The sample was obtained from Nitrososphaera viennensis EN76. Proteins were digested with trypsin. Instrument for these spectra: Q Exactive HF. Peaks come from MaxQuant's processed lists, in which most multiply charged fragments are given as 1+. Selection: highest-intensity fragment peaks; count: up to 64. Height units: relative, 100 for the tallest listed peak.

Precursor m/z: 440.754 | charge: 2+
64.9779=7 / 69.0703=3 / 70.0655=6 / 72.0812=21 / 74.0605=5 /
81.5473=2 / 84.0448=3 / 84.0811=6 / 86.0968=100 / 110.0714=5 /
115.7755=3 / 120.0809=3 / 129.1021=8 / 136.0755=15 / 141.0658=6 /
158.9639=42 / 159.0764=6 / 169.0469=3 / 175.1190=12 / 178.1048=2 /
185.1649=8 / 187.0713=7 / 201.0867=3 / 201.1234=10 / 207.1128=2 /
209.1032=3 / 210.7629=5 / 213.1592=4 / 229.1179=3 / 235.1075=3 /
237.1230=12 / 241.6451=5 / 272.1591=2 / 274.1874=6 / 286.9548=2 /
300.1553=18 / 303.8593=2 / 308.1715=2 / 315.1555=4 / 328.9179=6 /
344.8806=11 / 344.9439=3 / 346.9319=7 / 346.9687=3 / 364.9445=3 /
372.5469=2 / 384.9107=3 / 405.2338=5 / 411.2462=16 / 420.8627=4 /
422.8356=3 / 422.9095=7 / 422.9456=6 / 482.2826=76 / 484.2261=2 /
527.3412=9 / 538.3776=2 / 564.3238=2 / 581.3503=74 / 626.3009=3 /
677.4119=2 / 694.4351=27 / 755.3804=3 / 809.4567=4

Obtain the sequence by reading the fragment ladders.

In neutral form, the 2+ precursor at m/z 440.754 has a mass of 879.493 Da.

Beginning at water plus a proton (19.018), read the y ions from the C-terminus:
y1 175.1190: +156.1012 = R
y2 274.1874: +99.0684 = V
y3 411.2462: +137.0588 = H
y4 482.2826: +71.0364 = A
y5 581.3503: +99.0677 = V
y6 694.4351: +113.0848 = L/I
y7 809.4567: +115.0216 = D
Between the last y ion and the whole peptide (MH+): 71.04 = A

b ladder, read from the N-terminal end, beginning with a proton (1.007):
b 187.0713: +186.0640 = a mass that would fit W, or A + D, or E + G
b 300.1553: +113.0840 = L/I

The spectrum is assigned to ADIVAHVR, calculated mass 879.493 Da. The steps do not tell L from I, so the letters chosen there are not shown by the ladders.

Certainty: 0.99
Marked peaks:
  72.0812 immonium V
  86.0968 immonium L/I
  110.0714 immonium H
  159.0764 a2+
  175.1190 y1+
  185.1649 internal-IV-CO
  187.0713 b2+
  201.1234 internal-DI-CO
  209.1032 internal-AH
  213.1592 internal-IV
  229.1179 internal-DI
  241.6451 y4++
  272.1591 a3+
  274.1874 y2+
  300.1553 b3+
  308.1715 internal-VAH
  405.2338 y7++
  411.2462 y3+
  482.2826 y4+
  564.3238 y5-NH3+
  581.3503 y5+
  677.4119 y6-NH3+
  694.4351 y6+
  809.4567 y7+